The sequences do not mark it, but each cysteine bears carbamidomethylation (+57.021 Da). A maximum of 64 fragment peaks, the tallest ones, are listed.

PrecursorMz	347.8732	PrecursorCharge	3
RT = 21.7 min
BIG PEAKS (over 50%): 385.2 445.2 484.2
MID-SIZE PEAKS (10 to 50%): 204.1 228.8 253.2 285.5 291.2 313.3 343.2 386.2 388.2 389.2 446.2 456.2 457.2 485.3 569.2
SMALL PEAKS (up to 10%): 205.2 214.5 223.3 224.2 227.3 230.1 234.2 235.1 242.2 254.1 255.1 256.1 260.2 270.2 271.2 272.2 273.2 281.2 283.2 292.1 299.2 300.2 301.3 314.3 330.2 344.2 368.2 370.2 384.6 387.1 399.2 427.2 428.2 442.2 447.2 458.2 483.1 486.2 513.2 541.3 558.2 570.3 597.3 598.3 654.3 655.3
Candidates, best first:
- IRDVIGPSGK [very strong]
Mods: none | Monoisotopic mass: 1040.5978 Da | Share of listed intensity explained: 54% | Bonds covered: 7 of 9 | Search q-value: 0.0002 | Measured neutral mass: 1040.598 Da | Residues whose order the peaks leave open: I1-R2, G9-K10
Fragment annotation:
204.1 y2
242.2 a2
253.2 b2-NH3
270.2 b2
291.2 y3
370.2 y4-H2O
385.2 b3
386.2 b3 M+1
388.2 y4
427.2 y5-H2O
445.2 y5
446.2 y5 M+1
484.2 b4
597.3 b5
654.3 b6

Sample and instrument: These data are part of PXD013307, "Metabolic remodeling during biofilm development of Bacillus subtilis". The sample comes from Bacillus subtilis subsp. subtilis NCIB 3610 = ATCC 6051 = DSM 10. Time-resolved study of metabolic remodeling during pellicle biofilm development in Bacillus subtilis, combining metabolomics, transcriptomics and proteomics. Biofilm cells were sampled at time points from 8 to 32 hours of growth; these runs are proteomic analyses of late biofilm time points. The sample: strain: NCIB 3610; material: pellicle biofilm cells; time: 32 h. Proteolysis: trypsin. Peptides were fragmented with HCD. Fragment m/z values are accurate only to about 0.5.